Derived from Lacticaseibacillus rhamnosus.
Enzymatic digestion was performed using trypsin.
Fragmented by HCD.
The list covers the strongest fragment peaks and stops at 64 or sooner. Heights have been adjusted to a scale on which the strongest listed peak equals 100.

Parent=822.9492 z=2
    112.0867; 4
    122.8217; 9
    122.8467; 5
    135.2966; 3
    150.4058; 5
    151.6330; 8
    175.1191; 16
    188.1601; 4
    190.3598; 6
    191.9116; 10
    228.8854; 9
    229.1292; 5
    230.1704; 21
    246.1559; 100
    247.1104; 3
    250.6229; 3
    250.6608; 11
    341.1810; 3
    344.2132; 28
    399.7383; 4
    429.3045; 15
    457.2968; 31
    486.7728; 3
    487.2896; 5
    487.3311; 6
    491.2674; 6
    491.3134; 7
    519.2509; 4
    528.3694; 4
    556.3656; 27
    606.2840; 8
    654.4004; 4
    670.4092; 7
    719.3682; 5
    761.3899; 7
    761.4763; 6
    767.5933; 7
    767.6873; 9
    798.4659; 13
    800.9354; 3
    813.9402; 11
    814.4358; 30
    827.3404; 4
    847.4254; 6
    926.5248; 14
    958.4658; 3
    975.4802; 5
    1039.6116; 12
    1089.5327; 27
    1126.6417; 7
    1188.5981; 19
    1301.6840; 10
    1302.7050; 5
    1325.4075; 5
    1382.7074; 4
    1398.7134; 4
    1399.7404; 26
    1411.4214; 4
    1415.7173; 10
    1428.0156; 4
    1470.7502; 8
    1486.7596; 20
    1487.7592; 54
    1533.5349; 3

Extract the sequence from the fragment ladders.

For precursor m/z 822.9492 and charge 2+: neutral mass 1643.884 Da.

Reading from the C-terminal end, the y series starts at water plus a proton (19.018):
y1 175.1191: +156.1013 = R
y2 246.1559: +71.0368 = A
y ion 519.2509: +273.0950 = a gap that fits S + W (order open)
y ion 606.2840: +87.0331 = S
y ion 719.3682: +113.0842 = L/I
y ion 847.4254: +128.0572 = Q
y ion 975.4802: +128.0548 = Q
y ion 1089.5327: +114.0525 = N
y ion 1188.5981: +99.0654 = V
y ion 1301.6840: +113.0859 = L/I
Between the last y ion and the whole peptide (MH+): 343.21 = N with the terminal +229.16

The b ladder begins at 1.007 (a proton) and is read from the N-terminus:
b1 344.2132: +343.2059 = N with the terminal +229.16
b2 457.2968: +113.0836 = L/I
b3 556.3656: +99.0688 = V
b4 670.4092: +114.0436 = N
b5 798.4659: +128.0567 = Q
b6 926.5248: +128.0589 = Q
b7 1039.6116: +113.0868 = L/I
b8 1126.6417: +87.0301 = S
b ion 1399.7404: +273.0987 = a gap that fits S + W (order open)
MH+ minus water minus the last b ion: 227.14 = a gap that fits A + R, or L/I + N, or Q + V (order open)

Reading, N- to C-terminus: [TMT6plex]-NLVNQQLS(273.0987 Da)AR (unresolved stretches are given as masses). Mass does not tell L from I, so L stands for either.

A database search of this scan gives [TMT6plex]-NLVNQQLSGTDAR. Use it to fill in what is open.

- GTD: calculated 273.096, observed 273.0987
The whole peptide comes to 1643.879 Da, against 1643.884 measured.

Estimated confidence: confident
Explained peaks: 112.0867 (immonium R-17) | 175.1191 (y1) | 229.1292 (y2-17) | 230.1704 (tag ion) | 246.1559 (y2) | 344.2132 (b1) | 429.3045 (a2) | 457.2968 (b2) | 519.2509 (y5) | 528.3694 (a3) | 556.3656 (b3) | 606.2840 (y6) | 670.4092 (b4) | 719.3682 (y7) | 798.4659 (b5) | 813.9402 (precursor-18(2+)) | 814.4358 (precursor-17(2+)) | 847.4254 (y8) | 926.5248 (b6) | 958.4658 (y9-17) | 975.4802 (y9) | 1039.6116 (b7) | 1089.5327 (y10) | 1126.6417 (b8) | 1188.5981 (y11) | 1301.6840 (y12) | 1382.7074 (b11-17) | 1399.7404 (b11)